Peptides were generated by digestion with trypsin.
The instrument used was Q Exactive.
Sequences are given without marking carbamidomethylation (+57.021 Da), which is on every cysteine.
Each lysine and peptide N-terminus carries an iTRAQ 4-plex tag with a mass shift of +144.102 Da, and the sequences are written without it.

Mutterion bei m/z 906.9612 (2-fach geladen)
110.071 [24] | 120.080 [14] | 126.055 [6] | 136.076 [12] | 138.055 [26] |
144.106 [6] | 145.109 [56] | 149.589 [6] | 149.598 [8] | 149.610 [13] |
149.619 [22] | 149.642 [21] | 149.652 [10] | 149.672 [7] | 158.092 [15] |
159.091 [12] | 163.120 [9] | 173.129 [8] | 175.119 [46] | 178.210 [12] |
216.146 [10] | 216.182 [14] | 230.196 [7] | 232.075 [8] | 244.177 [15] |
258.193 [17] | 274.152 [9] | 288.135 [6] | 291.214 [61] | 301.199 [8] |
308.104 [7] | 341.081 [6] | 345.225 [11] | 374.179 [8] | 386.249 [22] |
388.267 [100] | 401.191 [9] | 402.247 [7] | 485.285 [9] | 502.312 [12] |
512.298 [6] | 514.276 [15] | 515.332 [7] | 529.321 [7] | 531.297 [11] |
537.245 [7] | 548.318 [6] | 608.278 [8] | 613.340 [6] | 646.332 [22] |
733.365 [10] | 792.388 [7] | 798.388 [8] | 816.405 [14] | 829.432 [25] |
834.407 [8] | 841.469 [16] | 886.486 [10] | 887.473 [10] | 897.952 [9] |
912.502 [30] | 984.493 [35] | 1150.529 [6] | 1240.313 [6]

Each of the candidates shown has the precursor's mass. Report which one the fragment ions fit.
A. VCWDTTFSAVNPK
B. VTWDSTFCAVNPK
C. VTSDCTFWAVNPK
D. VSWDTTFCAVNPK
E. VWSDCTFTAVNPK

Answer: B
The counts of b and y ions that match are 4 for A, 9 for B, 5 for C, 6 for D and 4 for E.

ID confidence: near certain
Labelled peaks: y1 291.214; y2 388.267; y3 502.312; b1 244.177; b2 345.225; b3 531.297; b4 646.332; b5 733.365; b6 834.407; y3-NH3 485.285; b6-H2O 816.405; a1 216.182; prec-H2O^2 897.952; imm. F 120.080; imm. W 159.091; whole tag 145.109